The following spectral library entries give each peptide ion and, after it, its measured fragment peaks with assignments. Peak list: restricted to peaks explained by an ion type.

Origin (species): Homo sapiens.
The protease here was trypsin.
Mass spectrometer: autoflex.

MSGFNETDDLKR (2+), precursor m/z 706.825
276.097 47 = b3
495.745 44 = y8^2
569.281 39 = y9^2
597.797 31 = y10^2
632.786 97 = y11-NH3^2
641.304 38 = y11^2
641.811 48 = y11^2 isotope
698.323 43 = parent-NH3^2
747.394 100 = y6
876.437 44 = y7
990.492 87 = y8
Confidence: almost certain, 99%